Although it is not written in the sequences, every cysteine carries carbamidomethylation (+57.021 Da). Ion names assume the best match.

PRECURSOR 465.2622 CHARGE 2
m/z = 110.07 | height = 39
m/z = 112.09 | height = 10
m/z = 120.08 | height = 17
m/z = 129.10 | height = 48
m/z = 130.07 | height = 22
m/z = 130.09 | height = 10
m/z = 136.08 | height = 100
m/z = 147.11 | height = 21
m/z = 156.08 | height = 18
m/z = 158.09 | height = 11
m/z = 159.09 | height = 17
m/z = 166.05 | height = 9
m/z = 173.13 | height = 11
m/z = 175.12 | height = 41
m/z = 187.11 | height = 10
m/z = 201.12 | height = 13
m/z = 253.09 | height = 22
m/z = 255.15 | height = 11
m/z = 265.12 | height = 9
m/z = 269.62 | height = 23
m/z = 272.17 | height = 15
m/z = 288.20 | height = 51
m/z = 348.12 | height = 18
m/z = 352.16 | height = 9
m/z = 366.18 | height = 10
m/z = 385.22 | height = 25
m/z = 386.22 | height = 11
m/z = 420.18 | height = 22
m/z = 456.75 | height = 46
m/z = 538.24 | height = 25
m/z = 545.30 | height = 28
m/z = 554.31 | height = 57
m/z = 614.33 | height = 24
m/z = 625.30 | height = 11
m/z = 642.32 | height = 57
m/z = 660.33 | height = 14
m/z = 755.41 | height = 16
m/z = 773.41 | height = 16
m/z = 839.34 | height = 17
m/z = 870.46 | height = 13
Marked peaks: b5 = 642.32; y2 = 288.20; parent-NH3^2 = 456.75; y1 = 175.12; y4 = 545.30; b3 = 385.22; a5 = 614.33; y6 = 773.41; b6 = 755.41; y5 = 660.33; b5-NH3 = 625.30; y1-NH3 = 158.09; imm(R-NH3) = 112.09
Peptide: RLDQELR, 98%
Monoisotopic mass: 928.5090 Da
Precursor error: +0.9 ppm
Explained intensity: 37%
Backbone bonds with an ion: 5 of 6
Protein: Small ribosomal subunit protein uS4 (rps9, Q6P5M3)
Location: 24-30
Precursor neutral mass: 928.510 Da
Termini: one end was not made by the enzyme
Stretches of unproven order: Q4-E5

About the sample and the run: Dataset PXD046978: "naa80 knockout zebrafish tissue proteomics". Derived from Danio rerio. Sample details: material: gut; genotype: wild type. Protein digestion was performed with trypsin. Note that the data were acquired on Orbitrap Exploris 480 with HCD fragmentation.